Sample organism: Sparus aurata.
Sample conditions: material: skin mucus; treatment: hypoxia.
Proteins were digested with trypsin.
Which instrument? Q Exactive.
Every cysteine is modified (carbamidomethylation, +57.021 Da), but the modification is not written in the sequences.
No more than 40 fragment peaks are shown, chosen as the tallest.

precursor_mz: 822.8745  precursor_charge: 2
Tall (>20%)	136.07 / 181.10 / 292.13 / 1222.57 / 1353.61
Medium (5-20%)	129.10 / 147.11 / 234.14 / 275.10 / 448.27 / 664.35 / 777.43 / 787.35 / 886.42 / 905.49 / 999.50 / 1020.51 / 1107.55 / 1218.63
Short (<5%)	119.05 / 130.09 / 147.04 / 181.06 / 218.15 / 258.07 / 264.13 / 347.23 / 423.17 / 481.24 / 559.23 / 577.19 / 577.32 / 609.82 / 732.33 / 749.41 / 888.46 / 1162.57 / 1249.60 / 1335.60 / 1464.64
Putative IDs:
1) YQMDSDQLSETLSK (0.99)
Modified residues: none | Molecular formula: C68H109N17O28S | Monoisotopic mass: 1643.7349 Da | Precursor mass error: -0.3 ppm | Cleavages seen: 12 of 13 | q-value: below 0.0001 | Protein match: Envoplakin a (evpla, A0A671YGU6) | Location: 325-338 | Taxon: Sparus aurata | Precursor neutral mass: 1643.734 Da
Annotated peaks: 136.07 Imm-Y, 292.13 b2+, 1353.61 y12+, 1222.57 y11+, 664.35 y6+, 275.10 b2-NH3+, 1107.55 y10+, 234.14 y2+, 448.27 y4+, 777.43 y7+, 905.49 y8+, 129.10 y1-H2O+, 147.11 y1+, 1020.51 y9+, 347.23 y3+, 577.32 y5+, 732.33 y13-H2O++, 1335.60 y12-H2O+, 888.46 y8-NH3+, 1464.64 y13-NH3+, 264.13 a2+, 130.09 y1-NH3+, 423.17 b3+
Another precursor seems to contribute: TSRPESEVIYSPDEKFEVGVAK/3 at m/z 823.08, with 218.15 y2+, 749.41 y7+, 787.35 b7+, 886.42 b8+, 999.50 b9+, 1162.57 b10+, 1218.63 y11+, 1249.60 b11+